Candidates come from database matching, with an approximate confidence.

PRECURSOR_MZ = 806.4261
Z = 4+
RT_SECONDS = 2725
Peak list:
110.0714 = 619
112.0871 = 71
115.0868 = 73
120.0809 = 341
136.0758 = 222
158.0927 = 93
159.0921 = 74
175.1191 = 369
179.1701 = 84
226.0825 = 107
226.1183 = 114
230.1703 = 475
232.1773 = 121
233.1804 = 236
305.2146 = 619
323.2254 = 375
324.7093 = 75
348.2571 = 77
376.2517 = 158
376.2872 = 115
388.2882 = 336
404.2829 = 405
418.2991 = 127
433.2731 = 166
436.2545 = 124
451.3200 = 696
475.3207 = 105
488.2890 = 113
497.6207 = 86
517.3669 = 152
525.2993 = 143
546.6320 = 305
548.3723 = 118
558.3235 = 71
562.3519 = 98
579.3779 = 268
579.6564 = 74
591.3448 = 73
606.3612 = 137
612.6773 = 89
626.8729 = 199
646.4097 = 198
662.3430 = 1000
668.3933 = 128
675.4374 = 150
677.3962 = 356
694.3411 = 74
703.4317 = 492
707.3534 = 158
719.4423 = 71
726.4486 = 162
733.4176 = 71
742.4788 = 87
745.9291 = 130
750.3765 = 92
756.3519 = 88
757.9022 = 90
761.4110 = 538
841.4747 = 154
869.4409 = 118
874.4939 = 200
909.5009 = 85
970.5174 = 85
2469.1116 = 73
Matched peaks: 110.0714: imm H | 120.0809: imm F | 305.2146: whole tag | 348.2571: a1 | 376.2517: b1 | 451.3200: y1 | 497.6207: b8^3 | 546.6320: b9^3 | 562.3519: y2-NH3 | 579.3779: y2 | 579.6564: b10^3 | 612.6773: b11^3 | 626.8729: b6^2 | 668.3933: b7-H2O^2 | 677.3962: b7^2 | 694.3411: y9^2 | 707.3534: b4 | 726.4486: y3 | 745.9291: b8^2 | 841.4747: y4 | 909.5009: b11-H2O^2 | 970.5174: y5
Peptide call: [+304.2071]-ASEDLK[+304.2071]THM[+15.9949]VVANTMEDFQK[+304.2071] (0.50); else [+304.2071]-ASEDLK[+304.2071]THMVVANTM[+15.9949]EDFQK[+304.2071] (0.45)
Localization is not certain.
Protein: Bifunctional glutamate/proline--tRNA ligase (EPRS1, P07814)
Residues: 1416-1435

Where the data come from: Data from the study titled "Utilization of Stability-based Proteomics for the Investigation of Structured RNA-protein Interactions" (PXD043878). The biological material was derived from Homo sapiens. For digestion, trypsin was used. The fragmentation method was HCD, and the measurements were made on Orbitrap Exploris 480.